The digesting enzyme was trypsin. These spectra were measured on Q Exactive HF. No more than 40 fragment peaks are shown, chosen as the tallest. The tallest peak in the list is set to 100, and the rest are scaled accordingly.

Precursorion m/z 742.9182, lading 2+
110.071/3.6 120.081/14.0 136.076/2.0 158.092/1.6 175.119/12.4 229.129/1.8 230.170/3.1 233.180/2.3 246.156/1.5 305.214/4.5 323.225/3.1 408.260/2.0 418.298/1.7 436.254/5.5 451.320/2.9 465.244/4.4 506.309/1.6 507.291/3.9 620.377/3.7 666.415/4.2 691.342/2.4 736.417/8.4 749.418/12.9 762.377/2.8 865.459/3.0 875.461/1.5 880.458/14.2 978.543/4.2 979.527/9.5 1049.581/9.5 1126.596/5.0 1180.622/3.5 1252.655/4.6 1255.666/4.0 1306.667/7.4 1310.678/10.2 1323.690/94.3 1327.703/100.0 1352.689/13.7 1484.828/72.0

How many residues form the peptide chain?
Residues: 10.

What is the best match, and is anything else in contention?
[+304.2071]-MALEMVFLAR [secure]

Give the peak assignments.
175.119 y1+ +R | 246.156 y2+ +A | 506.309 y4+ +FL | 736.417 y6+ +MV | 865.459 y7+ +E | 978.543 y8+ +L | 1049.581 y9+ +A | 436.254 b1+ +[+304.2071]-M | 507.291 b2+ +A | 620.377 b3+ +L | 749.418 b4+ +E | 880.458 b5+ +M | 979.527 b6+ +V | 1126.596 b7+ +F | 158.092 y1-NH3+ | 229.129 y2-NH3+ | 408.260 a1+ | 1484.828 p+ | 120.081 imm(F) | 305.214 cleaved tag

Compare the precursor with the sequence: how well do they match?
theoretical_mz=742.9181; error=+0.2 ppm.

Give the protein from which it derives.
Agrin (Agrn, P25304), residues 1553 to 1562.

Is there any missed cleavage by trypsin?
Zero missed sites.